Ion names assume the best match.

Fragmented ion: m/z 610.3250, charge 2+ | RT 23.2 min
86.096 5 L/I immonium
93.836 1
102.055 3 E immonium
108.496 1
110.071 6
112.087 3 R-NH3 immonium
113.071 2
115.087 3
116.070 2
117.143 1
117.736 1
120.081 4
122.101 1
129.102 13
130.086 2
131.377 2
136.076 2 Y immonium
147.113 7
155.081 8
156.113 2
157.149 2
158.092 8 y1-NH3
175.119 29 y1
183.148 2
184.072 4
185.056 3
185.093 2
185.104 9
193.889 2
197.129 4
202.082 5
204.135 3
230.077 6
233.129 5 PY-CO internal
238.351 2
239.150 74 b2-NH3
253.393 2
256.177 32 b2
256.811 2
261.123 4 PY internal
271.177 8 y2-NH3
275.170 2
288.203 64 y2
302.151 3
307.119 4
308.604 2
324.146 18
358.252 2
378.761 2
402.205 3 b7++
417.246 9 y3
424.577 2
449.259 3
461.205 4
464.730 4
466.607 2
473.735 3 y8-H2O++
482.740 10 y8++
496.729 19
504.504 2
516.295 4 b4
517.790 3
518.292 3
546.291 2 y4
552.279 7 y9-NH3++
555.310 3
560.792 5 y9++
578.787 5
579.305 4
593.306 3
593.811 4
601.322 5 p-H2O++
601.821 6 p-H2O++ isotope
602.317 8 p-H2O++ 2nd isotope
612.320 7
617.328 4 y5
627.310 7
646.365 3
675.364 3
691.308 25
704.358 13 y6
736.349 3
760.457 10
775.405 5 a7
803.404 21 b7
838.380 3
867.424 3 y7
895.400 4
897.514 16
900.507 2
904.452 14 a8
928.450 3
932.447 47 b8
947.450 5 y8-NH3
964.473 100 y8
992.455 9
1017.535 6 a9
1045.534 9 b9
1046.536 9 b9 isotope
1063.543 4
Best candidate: VRPYSAEELR, 99%
Formula: C53H86N16O17; Precursor error: -0.2 ppm; Explained intensity: 64%; Cleavages seen: 9 of 9; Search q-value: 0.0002; Measured neutral mass: 1218.635 Da; Order taken from the database: none

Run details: Source species: Prevotella intermedia ATCC 25611 = DSM 20706. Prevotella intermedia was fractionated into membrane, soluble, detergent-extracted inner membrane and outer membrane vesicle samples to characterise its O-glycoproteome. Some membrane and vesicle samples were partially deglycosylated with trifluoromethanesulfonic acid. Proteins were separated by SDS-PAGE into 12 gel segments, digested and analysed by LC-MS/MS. Sample conditions: strain: ATCC 25611. The peptides result from digestion with trypsin. Acquisition was done on Orbitrap Fusion Lumos.